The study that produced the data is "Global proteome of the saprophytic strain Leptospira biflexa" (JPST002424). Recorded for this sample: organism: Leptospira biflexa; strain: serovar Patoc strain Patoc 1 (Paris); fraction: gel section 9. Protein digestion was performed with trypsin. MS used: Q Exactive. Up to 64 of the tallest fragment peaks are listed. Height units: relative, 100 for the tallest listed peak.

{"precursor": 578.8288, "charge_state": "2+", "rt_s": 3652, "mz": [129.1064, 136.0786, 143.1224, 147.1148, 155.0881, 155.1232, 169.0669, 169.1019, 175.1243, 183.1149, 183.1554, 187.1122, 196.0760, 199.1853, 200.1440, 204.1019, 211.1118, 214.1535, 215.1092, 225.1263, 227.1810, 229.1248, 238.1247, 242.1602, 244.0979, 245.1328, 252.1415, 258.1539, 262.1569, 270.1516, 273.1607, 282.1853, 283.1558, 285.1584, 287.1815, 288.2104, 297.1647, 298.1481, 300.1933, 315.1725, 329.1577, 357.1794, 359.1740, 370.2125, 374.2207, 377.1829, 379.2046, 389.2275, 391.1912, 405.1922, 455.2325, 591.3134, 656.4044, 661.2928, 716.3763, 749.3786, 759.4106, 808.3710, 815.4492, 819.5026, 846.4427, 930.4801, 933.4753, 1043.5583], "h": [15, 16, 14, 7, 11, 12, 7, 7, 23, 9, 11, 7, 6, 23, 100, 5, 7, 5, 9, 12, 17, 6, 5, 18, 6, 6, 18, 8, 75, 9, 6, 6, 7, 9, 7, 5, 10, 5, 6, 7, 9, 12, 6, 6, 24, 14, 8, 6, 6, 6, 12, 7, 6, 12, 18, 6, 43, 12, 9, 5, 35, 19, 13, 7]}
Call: ILDVNLDAQR
How sure: 0.99
Close rivals: none found
Formula: C49H85N15O17
Monoisotopic mass: 1155.6248 Da
Error: +15.8 ppm
Intensity explained: 17%
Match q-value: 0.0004
Peak assignments:
175.1243,y1
199.1853,a2
227.1810,b2
374.2207,y3
716.3763,y6
815.4492,y7
930.4801,y8
1043.5583,y9